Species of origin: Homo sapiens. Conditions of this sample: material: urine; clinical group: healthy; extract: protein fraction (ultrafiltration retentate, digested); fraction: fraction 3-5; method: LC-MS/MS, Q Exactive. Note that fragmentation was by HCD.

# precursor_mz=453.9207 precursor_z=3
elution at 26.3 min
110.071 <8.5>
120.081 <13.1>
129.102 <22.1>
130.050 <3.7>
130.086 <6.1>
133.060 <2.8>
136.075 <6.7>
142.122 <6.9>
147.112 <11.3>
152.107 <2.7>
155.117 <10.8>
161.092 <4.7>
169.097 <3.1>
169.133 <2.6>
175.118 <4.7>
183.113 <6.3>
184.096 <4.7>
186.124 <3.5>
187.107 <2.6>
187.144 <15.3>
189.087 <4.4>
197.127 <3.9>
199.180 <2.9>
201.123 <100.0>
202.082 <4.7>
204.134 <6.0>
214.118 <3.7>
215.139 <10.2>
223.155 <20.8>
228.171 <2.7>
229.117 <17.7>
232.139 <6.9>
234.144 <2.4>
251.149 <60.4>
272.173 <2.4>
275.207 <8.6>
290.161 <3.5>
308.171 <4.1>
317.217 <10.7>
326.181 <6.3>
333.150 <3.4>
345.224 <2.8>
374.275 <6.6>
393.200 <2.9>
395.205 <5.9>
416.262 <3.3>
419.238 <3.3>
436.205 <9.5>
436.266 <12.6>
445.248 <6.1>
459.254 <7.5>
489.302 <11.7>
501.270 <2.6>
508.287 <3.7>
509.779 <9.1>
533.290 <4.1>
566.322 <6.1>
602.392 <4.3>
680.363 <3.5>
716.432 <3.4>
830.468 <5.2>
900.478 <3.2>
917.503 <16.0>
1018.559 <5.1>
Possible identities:
* N[Deamidated]ILTSNNIDVKK [0.99]
Mods: deamidation on N1; Theoretical neutral mass: 1358.7405 Da; Error: -0.2 ppm; Source protein: Apolipoprotein D (APOD, P05090); Protein positions: 165-176; Species: Homo sapiens; Measured neutral mass: 1358.740 Da; Order not fixed by the main ion series: N1-I2, N7-I8
Labelled peaks:
a2: 201.123
y1-H2O: 129.102
b2: 229.117
y8: 917.503
y4: 489.302
y1: 147.112
y9++: 509.779
y2: 275.207
y8++: 459.254
y3: 374.275
y10++: 566.322
y1-NH3: 130.086
y7: 830.468
y9: 1018.559
y6: 716.432
y8-NH3: 900.478
y9-NH3++: 501.270